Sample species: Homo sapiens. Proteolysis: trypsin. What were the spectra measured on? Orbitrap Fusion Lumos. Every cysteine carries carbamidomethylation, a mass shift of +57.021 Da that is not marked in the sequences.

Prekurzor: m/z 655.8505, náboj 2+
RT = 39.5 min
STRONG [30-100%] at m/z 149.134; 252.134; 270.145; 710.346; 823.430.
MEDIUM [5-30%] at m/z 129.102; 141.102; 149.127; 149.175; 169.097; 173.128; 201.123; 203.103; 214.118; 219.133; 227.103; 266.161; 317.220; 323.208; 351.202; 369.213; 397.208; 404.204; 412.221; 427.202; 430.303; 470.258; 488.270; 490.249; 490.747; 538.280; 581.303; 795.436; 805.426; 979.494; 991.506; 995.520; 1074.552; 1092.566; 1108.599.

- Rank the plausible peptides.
  HKSEVEIPATVT [99%]

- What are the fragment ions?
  {"y2": 219.13, "y5": 488.27, "b2": 266.16, "b5": 581.30, "b6": 710.35, "b7": 823.43, "b7(2+)": 412.22, "b10": 1092.57, "y2-H2O": 201.12, "y5-H2O": 470.26, "b7-H2O": 805.43, "b10-H2O": 1074.55, "a7": 795.44, "internal PAT-H2O": 252.13, "internal PAT": 270.15, "internal PATV": 369.21}

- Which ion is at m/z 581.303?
  Ion: b5. m/z: 581.303. Corresponds to the first 5 residues (HKSEV), charge 1+.

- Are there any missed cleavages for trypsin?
  Yes, 1: after K2.